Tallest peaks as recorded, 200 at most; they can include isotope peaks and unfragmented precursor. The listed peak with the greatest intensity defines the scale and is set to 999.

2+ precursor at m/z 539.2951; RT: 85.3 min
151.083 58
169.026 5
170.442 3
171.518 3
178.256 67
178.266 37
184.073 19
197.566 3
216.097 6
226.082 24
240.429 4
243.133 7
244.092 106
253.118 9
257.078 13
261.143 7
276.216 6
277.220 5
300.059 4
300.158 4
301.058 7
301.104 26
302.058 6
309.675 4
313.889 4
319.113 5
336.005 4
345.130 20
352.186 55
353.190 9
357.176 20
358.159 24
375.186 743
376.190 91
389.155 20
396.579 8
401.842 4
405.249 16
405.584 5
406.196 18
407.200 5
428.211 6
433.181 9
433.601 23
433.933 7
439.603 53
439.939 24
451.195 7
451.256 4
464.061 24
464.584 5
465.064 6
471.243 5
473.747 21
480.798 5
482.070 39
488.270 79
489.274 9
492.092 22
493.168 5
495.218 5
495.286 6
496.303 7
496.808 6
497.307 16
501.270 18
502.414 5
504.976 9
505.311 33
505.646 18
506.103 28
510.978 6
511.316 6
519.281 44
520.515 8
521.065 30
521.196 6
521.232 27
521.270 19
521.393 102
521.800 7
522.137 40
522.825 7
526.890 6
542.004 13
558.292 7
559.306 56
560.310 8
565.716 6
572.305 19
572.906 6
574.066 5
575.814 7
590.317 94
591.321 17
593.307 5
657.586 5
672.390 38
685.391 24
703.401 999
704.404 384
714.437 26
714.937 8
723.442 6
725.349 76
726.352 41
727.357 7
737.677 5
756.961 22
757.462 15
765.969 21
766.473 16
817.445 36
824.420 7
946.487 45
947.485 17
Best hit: EYILALNEL [99%]
Precursor error: +0.3 ppm; Source protein: C-Maf-inducing protein (CMIP, Q8IY22); Protein positions: 289-297; Taxon: Homo sapiens; Measured neutral mass: 1076.576 Da; Residues the ladder does not order: E1-I3
Interpreted peaks:
y2 261.143
y3 375.186
y4 488.270
y5 559.306
y6 672.390
b3 406.196
b4 519.281
b5 590.317
b6 703.401
b7 817.445
b8 946.487
y2-H2O 243.133
y3-H2O 357.176
y3-NH3 358.159
y4-NH3 471.243
b4-H2O 501.270
b5-H2O 572.305
b6-H2O 685.391
int(NE-CO) 216.097
int(NE-H2O) 226.082
int(NE) 244.092
int(ALNE) 428.211
y3 13C 376.190
b3 13C 407.200
y4 13C 489.274
y5 13C 560.310
b5 13C 591.321
b6 13C 704.404
b8 13C 947.485

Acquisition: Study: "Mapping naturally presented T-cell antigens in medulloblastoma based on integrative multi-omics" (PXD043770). The sample was sourced from Homo sapiens. Sample details: material: brain tumor tissue; clinical group: medulloblastoma; extract: HLA class I immunoprecipitation (W6/32). The workflow contained no protease digestion step. The instrument in this experiment was Orbitrap Fusion Lumos; ions were fragmented by CID.